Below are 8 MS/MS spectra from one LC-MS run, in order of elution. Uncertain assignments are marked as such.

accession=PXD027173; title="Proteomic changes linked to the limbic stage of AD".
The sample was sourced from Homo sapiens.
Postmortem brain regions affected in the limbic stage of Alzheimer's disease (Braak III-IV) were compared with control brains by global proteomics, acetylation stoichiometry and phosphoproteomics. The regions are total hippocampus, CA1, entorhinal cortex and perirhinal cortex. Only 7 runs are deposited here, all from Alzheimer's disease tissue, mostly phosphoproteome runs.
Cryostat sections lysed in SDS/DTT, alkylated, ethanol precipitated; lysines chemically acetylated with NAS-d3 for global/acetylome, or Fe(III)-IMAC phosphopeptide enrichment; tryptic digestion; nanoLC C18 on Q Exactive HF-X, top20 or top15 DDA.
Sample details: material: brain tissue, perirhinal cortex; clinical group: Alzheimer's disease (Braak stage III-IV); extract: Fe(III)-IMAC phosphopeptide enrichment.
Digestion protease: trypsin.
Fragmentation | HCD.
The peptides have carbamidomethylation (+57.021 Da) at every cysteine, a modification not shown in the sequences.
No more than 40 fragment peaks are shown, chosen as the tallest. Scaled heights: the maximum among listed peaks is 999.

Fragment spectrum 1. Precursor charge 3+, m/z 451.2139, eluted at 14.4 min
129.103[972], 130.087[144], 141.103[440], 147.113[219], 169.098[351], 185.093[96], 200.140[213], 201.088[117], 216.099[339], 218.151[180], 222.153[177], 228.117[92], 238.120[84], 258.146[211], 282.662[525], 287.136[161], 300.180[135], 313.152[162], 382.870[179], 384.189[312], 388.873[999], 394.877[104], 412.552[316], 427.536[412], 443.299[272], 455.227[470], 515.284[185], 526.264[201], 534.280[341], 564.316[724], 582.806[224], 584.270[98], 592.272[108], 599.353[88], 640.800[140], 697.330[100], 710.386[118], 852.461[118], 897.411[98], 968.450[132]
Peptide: APSQAAESS(+79.97)PAKK
Confidence in the match: toss-up
Also possible: APSQAAES(+79.97)SPAKK, toss-up
The site of the modification is ambiguous.
Fragment matches (first sequence):
129.103[972] <y1-H2O>, 130.087[144] <y1-NH3>, 141.103[440] <a2>, 147.113[219] <y1>, 169.098[351] <b2>, 185.093[96] <n/a>, 200.140[213] <n/a>, 201.088[117] <n/a>, 216.099[339] <n/a>, 218.151[180] <n/a>, 222.153[177] <y4++>, 228.117[92] <n/a>, 238.120[84] <b3-H2O>, 258.146[211] <n/a>, 282.662[525] <n/a>, 287.136[161] <internal SQA>, 300.180[135] <y6-H3PO4++>, 313.152[162] <internal PSQ>, 382.870[179] <n/a>, 384.189[312] <b4>, 388.873[999] <n/a>, 394.877[104] <n/a>, 412.552[316] <n/a>, 427.536[412] <y12+++>, 443.299[272] <y4>, 455.227[470] <b5>, 515.284[185] <n/a>, 526.264[201] <b6>, 534.280[341] <n/a>, 564.316[724] <n/a>, 582.806[224] <n/a>, 584.270[98] <internal PSQAAE>, 592.272[108] <y11++>, 599.353[88] <y6-H3PO4>, 640.800[140] <y12++>, 697.330[100] <y6>, 710.386[118] <n/a>, 852.461[118] <n/a>, 897.411[98] <y8>, 968.450[132] <y9>

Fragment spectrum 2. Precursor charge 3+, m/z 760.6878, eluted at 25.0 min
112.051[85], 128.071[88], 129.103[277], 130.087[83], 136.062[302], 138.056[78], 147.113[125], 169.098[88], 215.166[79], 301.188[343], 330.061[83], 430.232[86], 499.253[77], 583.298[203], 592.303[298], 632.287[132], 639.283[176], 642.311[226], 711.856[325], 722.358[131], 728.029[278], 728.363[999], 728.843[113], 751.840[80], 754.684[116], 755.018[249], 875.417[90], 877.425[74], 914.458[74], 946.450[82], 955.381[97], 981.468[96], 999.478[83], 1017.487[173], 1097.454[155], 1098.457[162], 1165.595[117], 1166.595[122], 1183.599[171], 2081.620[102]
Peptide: KGEGTTTAEAAPAT(+79.97)GSKPDEPGK
Confidence in the match: likely
Also possible: KGEGTTTAEAAPATGS(+79.97)KPDEPGK, long shot
The site of the modification is ambiguous.
Fragment matches (first sequence):
112.051[85] <n/a>, 128.071[88] <n/a>, 129.103[277] <y1-H2O>, 130.087[83] <y1-NH3>, 136.062[302] <n/a>, 138.056[78] <n/a>, 147.113[125] <y1>, 169.098[88] <b2-NH3>, 215.166[79] <n/a>, 301.188[343] <y3>, 330.061[83] <n/a>, 430.232[86] <y4>, 499.253[77] <y10-H3PO4++>, 583.298[203] <y12-H3PO4++>, 592.303[298] <n/a>, 632.287[132] <y12++>, 639.283[176] <n/a>, 642.311[226] <y6>, 711.856[325] <n/a>, 722.358[131] <n/a>, 728.029[278] <p-H3PO4+++>, 728.363[999] <b8-H2O>, 728.843[113] <n/a>, 751.840[80] <n/a>, 754.684[116] <p-H2O+++>, 755.018[249] <p-NH3+++>, 875.417[90] <b9>, 877.425[74] <n/a>, 914.458[74] <y9>, 946.450[82] <b10>, 955.381[97] <n/a>, 981.468[96] <n/a>, 999.478[83] <b11-H2O>, 1017.487[173] <b11>, 1097.454[155] <n/a>, 1098.457[162] <n/a>, 1165.595[117] <y12-H3PO4>, 1166.595[122] <y12-H3PO4 iso1>, 1183.599[171] <n/a>, 2081.620[102] <n/a>

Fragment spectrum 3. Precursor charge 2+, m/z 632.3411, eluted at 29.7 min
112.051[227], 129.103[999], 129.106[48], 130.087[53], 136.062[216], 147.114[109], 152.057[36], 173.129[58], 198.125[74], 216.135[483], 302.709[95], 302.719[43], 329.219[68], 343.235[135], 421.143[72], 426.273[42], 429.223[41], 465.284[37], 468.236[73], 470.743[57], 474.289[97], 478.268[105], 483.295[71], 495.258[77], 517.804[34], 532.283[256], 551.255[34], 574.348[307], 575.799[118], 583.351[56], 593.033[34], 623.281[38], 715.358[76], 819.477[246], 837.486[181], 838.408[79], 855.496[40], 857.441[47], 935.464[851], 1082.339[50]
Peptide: ISKPGAVST(+79.97)PVK
Confidence in the match: toss-up
Also possible: ISKPGAVS(+79.97)TPVK, toss-up
The site of the modification is ambiguous.
Fragment matches (first sequence):
112.051[227] <n/a>, 129.103[999] <y1-H2O>, 129.106[48] <n/a>, 130.087[53] <y1-NH3>, 136.062[216] <n/a>, 147.114[109] <y1>, 152.057[36] <n/a>, 173.129[58] <a2>, 198.125[74] <n/a>, 216.135[483] <n/a>, 302.709[95] <n/a>, 302.719[43] <n/a>, 329.219[68] <b3>, 343.235[135] <y3>, 421.143[72] <n/a>, 426.273[42] <b4>, 429.223[41] <n/a>, 465.284[37] <b5-H2O>, 468.236[73] <y9++>, 470.743[57] <n/a>, 474.289[97] <n/a>, 478.268[105] <n/a>, 483.295[71] <b5>, 495.258[77] <n/a>, 517.804[34] <n/a>, 532.283[256] <y10++>, 551.255[34] <n/a>, 574.348[307] <n/a>, 575.799[118] <y11++>, 583.351[56] <p-H3PO4++>, 593.033[34] <n/a>, 623.281[38] <n/a>, 715.358[76] <n/a>, 819.477[246] <n/a>, 837.486[181] <y9-H3PO4>, 838.408[79] <y8>, 855.496[40] <n/a>, 857.441[47] <n/a>, 935.464[851] <y9>, 1082.339[50] <n/a>

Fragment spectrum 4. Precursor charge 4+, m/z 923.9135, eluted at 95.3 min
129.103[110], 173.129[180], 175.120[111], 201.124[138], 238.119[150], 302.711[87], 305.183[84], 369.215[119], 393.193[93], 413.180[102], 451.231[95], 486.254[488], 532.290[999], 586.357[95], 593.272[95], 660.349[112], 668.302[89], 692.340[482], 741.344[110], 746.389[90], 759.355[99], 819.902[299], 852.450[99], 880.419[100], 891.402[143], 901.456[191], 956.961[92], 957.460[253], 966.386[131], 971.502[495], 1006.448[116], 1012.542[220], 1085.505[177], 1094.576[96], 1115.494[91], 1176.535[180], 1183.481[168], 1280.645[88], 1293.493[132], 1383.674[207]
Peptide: (+42.01)-AEPSAATQSHS(+79.97)ISSSSFGAEPSAPGGGGSPGACPALGTK
Confidence in the match: long shot
Also possible: (+42.01)-AEPSAATQSHSIS(+79.97)SSSFGAEPSAPGGGGSPGACPALGTK, long shot; (+42.01)-AEPSAATQS(+79.97)HSISSSSFGAEPSAPGGGGSPGACPALGTK, long shot; (+42.01)-AEPSAATQSHSISS(+79.97)SSFGAEPSAPGGGGSPGACPALGTK, long shot
The site of the modification is ambiguous.
Fragment matches (first sequence):
129.103[110] <y1-H2O>, 173.129[180] <n/a>, 175.120[111] <n/a>, 201.124[138] <y4-NH3++>, 238.119[150] <n/a>, 302.711[87] <n/a>, 305.183[84] <y3>, 369.215[119] <n/a>, 393.193[93] <n/a>, 413.180[102] <internal PGGGGS>, 451.231[95] <n/a>, 486.254[488] <y10++>, 532.290[999] <n/a>, 586.357[95] <y6>, 593.272[95] <n/a>, 660.349[112] <n/a>, 668.302[89] <n/a>, 692.340[482] <y16++>, 741.344[110] <n/a>, 746.389[90] <y7>, 759.355[99] <n/a>, 819.902[299] <y19++>, 852.450[99] <n/a>, 880.419[100] <n/a>, 891.402[143] <n/a>, 901.456[191] <n/a>, 956.961[92] <n/a>, 957.460[253] <n/a>, 966.386[131] <n/a>, 971.502[495] <y10>, 1006.448[116] <n/a>, 1012.542[220] <n/a>, 1085.505[177] <n/a>, 1094.576[96] <n/a>, 1115.494[91] <n/a>, 1176.535[180] <n/a>, 1183.481[168] <n/a>, 1280.645[88] <n/a>, 1293.493[132] <n/a>, 1383.674[207] <y16>

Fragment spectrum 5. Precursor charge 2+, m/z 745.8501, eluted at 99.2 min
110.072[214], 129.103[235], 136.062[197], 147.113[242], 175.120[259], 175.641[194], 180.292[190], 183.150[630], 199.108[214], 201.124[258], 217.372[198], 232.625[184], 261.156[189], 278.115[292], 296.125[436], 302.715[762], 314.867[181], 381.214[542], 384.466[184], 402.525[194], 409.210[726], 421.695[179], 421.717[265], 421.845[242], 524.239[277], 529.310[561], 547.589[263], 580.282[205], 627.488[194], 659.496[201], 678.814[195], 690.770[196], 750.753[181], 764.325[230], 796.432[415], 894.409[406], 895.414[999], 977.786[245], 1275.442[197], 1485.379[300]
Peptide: (-17.03)-QSPISTPTS(+79.97)PGSLR
Confidence in the match: very likely
Fragment matches:
110.072[214] <n/a>, 129.103[235] <n/a>, 136.062[197] <n/a>, 147.113[242] <n/a>, 175.120[259] <y1>, 175.641[194] <n/a>, 180.292[190] <n/a>, 183.150[630] <n/a>, 199.108[214] <n/a>, 201.124[258] <n/a>, 217.372[198] <n/a>, 232.625[184] <n/a>, 261.156[189] <n/a>, 278.115[292] <b3-H2O>, 296.125[436] <b3>, 302.715[762] <n/a>, 314.867[181] <n/a>, 381.214[542] <a4>, 384.466[184] <n/a>, 402.525[194] <n/a>, 409.210[726] <b4>, 421.695[179] <n/a>, 421.717[265] <n/a>, 421.845[242] <n/a>, 524.239[277] <n/a>, 529.310[561] <y5>, 547.589[263] <n/a>, 580.282[205] <n/a>, 627.488[194] <n/a>, 659.496[201] <n/a>, 678.814[195] <n/a>, 690.770[196] <n/a>, 750.753[181] <n/a>, 764.325[230] <n/a>, 796.432[415] <y8-H3PO4>, 894.409[406] <y8>, 895.414[999] <n/a>, 977.786[245] <n/a>, 1275.442[197] <n/a>, 1485.379[300] <n/a>

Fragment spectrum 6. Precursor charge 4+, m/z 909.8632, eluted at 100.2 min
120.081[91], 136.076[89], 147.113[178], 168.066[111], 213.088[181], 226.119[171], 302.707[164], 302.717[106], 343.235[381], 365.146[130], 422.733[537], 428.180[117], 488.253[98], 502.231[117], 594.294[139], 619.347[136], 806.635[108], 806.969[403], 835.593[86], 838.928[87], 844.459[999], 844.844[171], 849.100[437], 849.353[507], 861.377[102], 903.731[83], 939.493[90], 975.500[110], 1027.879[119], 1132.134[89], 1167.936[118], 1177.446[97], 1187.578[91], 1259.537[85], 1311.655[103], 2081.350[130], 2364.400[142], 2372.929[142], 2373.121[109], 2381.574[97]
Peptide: GAPSQDDESGGIEDS(+79.97)PDRGACST(+79.97)PDMPQFEPVK
Confidence in the match: long shot
Also possible: GAPSQDDES(+79.97)GGIEDS(+79.97)PDRGACSTPDMPQFEPVK, long shot; GAPS(+79.97)QDDESGGIEDS(+79.97)PDRGACSTPDMPQFEPVK, long shot; GAPSQDDESGGIEDS(+79.97)PDRGACS(+79.97)TPDMPQFEPVK, long shot
The site of the modification is ambiguous.
Fragment matches (first sequence):
120.081[91] <Imm-F>, 136.076[89] <n/a>, 147.113[178] <y1>, 168.066[111] <n/a>, 213.088[181] <internal PD>, 226.119[171] <b3>, 302.707[164] <n/a>, 302.717[106] <n/a>, 343.235[381] <y3>, 365.146[130] <n/a>, 422.733[537] <y7++>, 428.180[117] <internal PSQD>, 488.253[98] <y8++>, 502.231[117] <internal PQFE>, 594.294[139] <y10++>, 619.347[136] <y5>, 806.635[108] <n/a>, 806.969[403] <n/a>, 835.593[86] <n/a>, 838.928[87] <n/a>, 844.459[999] <y7>, 844.844[171] <n/a>, 849.100[437] <n/a>, 849.353[507] <n/a>, 861.377[102] <n/a>, 903.731[83] <n/a>, 939.493[90] <n/a>, 975.500[110] <y8>, 1027.879[119] <n/a>, 1132.134[89] <n/a>, 1167.936[118] <n/a>, 1177.446[97] <n/a>, 1187.578[91] <y10>, 1259.537[85] <n/a>, 1311.655[103] <n/a>, 2081.350[130] <n/a>, 2364.400[142] <n/a>, 2372.929[142] <n/a>, 2373.121[109] <n/a>, 2381.574[97] <n/a>

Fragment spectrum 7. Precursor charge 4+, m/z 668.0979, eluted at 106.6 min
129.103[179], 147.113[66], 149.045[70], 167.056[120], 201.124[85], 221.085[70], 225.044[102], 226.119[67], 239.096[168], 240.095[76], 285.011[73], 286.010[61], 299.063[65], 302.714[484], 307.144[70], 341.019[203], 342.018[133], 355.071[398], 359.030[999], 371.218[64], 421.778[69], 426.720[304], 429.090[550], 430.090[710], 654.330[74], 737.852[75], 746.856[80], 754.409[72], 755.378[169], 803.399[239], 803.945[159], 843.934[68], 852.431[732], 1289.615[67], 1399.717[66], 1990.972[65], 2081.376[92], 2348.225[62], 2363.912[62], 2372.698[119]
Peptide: STKPSLS(+79.97)PSKPQSSLVIPTSLFCK
Confidence in the match: toss-up
Also possible: STKPS(+79.97)LSPSKPQSSLVIPTSLFCK, long shot; STKPSLSPS(+79.97)KPQSSLVIPTSLFCK, long shot; S(+79.97)TKPSLSPSKPQSSLVIPTSLFCK, long shot
The site of the modification is ambiguous.
Fragment matches (first sequence):
129.103[179] <y1-H2O>, 147.113[66] <y1>, 149.045[70] <n/a>, 167.056[120] <n/a>, 201.124[85] <n/a>, 221.085[70] <n/a>, 225.044[102] <n/a>, 226.119[67] <n/a>, 239.096[168] <n/a>, 240.095[76] <n/a>, 285.011[73] <n/a>, 286.010[61] <n/a>, 299.063[65] <n/a>, 302.714[484] <n/a>, 307.144[70] <y2>, 341.019[203] <n/a>, 342.018[133] <n/a>, 355.071[398] <n/a>, 359.030[999] <n/a>, 371.218[64] <n/a>, 421.778[69] <n/a>, 426.720[304] <y7++>, 429.090[550] <n/a>, 430.090[710] <n/a>, 654.330[74] <y5>, 737.852[75] <b14-H2O++>, 746.856[80] <b14++>, 754.409[72] <b15-H3PO4++>, 755.378[169] <y6>, 803.399[239] <b15++>, 803.945[159] <b16-H3PO4++>, 843.934[68] <b16-H2O++>, 852.431[732] <y7>, 1289.615[67] <n/a>, 1399.717[66] <n/a>, 1990.972[65] <n/a>, 2081.376[92] <n/a>, 2348.225[62] <n/a>, 2363.912[62] <n/a>, 2372.698[119] <n/a>

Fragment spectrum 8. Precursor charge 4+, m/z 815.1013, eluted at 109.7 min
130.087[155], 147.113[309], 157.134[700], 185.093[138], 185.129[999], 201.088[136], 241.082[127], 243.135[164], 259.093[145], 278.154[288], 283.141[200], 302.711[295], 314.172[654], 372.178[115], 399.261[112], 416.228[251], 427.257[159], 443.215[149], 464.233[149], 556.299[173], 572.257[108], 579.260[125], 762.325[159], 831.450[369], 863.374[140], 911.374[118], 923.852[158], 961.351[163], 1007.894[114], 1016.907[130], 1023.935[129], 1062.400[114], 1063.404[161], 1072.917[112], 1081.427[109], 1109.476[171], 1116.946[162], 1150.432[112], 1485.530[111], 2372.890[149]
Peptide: DPPQECSTFS(+79.97)PTDSGEEPGQLSPGVQFQR
Confidence in the match: long shot
Also possible: DPPQECS(+79.97)TFSPTDSGEEPGQLSPGVQFQR, long shot; DPPQECSTFSPTDSGEEPGQLS(+79.97)PGVQFQR, long shot
The site of the modification is ambiguous.
Fragment matches (first sequence):
130.087[155] <n/a>, 147.113[309] <n/a>, 157.134[700] <n/a>, 185.093[138] <a2>, 185.129[999] <n/a>, 201.088[136] <n/a>, 241.082[127] <n/a>, 243.135[164] <n/a>, 259.093[145] <n/a>, 278.154[288] <n/a>, 283.141[200] <n/a>, 302.711[295] <n/a>, 314.172[654] <n/a>, 372.178[115] <n/a>, 399.261[112] <n/a>, 416.228[251] <y7++>, 427.257[159] <n/a>, 443.215[149] <n/a>, 464.233[149] <n/a>, 556.299[173] <n/a>, 572.257[108] <n/a>, 579.260[125] <n/a>, 762.325[159] <n/a>, 831.450[369] <y7>, 863.374[140] <n/a>, 911.374[118] <n/a>, 923.852[158] <n/a>, 961.351[163] <n/a>, 1007.894[114] <n/a>, 1016.907[130] <n/a>, 1023.935[129] <n/a>, 1062.400[114] <b9>, 1063.404[161] <n/a>, 1072.917[112] <n/a>, 1081.427[109] <n/a>, 1109.476[171] <n/a>, 1116.946[162] <n/a>, 1150.432[112] <n/a>, 1485.530[111] <n/a>, 2372.890[149] <n/a>